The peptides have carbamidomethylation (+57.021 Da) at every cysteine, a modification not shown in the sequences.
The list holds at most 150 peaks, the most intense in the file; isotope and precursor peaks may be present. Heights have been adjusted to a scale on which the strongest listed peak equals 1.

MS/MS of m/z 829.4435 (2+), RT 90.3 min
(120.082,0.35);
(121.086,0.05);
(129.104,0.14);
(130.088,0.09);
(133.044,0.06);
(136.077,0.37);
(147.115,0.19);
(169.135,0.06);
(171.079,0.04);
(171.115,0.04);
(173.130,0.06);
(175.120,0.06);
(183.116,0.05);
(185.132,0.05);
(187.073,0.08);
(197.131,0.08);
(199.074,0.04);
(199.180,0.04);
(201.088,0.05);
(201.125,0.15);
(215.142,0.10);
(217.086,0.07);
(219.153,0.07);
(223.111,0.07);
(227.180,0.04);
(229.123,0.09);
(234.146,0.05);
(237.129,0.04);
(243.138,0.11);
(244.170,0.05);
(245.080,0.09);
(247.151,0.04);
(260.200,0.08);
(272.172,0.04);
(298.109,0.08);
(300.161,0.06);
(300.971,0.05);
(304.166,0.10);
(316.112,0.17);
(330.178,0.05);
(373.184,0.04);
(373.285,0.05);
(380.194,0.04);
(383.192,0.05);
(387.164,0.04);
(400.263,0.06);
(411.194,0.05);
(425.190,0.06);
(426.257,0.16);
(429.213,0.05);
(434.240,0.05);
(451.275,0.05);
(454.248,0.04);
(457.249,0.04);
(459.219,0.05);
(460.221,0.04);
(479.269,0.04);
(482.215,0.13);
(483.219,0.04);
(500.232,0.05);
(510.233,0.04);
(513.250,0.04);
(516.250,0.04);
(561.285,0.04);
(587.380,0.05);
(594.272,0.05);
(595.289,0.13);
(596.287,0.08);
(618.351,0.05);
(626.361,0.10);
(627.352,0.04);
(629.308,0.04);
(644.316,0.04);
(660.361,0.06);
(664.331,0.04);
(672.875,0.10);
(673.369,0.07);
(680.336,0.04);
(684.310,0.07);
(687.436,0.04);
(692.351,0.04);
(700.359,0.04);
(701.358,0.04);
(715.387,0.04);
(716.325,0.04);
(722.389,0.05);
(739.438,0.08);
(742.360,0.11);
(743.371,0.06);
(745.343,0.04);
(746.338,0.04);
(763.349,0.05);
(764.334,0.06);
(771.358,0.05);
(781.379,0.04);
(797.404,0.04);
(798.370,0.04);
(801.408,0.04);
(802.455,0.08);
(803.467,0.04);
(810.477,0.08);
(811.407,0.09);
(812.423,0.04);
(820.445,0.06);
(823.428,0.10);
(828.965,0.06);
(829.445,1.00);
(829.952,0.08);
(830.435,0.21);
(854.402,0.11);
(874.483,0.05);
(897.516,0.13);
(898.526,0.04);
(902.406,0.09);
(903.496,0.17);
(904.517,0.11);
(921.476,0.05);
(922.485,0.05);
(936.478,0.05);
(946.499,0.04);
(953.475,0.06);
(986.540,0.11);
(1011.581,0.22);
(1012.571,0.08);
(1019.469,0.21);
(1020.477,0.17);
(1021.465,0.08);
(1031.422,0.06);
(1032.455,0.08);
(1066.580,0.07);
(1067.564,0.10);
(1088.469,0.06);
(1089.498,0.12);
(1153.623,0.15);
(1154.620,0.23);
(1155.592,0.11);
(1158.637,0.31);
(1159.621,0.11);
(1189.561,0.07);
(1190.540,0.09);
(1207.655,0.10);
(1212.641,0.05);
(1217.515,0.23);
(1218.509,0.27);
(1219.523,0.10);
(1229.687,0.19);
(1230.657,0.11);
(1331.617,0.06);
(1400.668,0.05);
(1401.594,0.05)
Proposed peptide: EDALAFNSAISLPGPR
Estimated confidence: near certain, 99%
Elemental formula: C73H116N20O24; Error: +15.3 ppm; Cleavages seen: 10 of 15; Source protein: Cyclin-A2 (CCNA2, P20248); Position in protein: 123-138; Measured neutral mass: 1656.872 Da; Residues the ladder does not order: E1-D2, F6-N7, S11-G14
Fragment matches: 120.082 = immonium F | 1158.637 = y11 | 1229.687 = y12 | 316.112 = b3 | 897.516 = y9 | 482.215 = b5-H2O | 626.361 = y6 | 245.080 = b2 | 902.406 = b9-NH3 | 298.109 = b3-H2O | 810.477 = y8 | 739.438 = y7 | 217.086 = a2 | 175.120 = y1 | 1212.641 = y12-NH3 | 411.194 = b4-H2O | 121.086 = immonium F iso1 | 500.232 = b5 | 898.526 = y9 iso1 | 272.172 = y2 | 483.219 = b5-H2O iso1

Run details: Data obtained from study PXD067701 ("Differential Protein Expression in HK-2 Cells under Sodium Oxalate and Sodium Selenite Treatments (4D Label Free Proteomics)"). Organism: Homo sapiens. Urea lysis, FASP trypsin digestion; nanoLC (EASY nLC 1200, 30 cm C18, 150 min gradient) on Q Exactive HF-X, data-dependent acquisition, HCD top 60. Recorded for this sample: strain: HK-2; material: cells. The enzyme used for digestion was trypsin. Fragmentation type: HCD.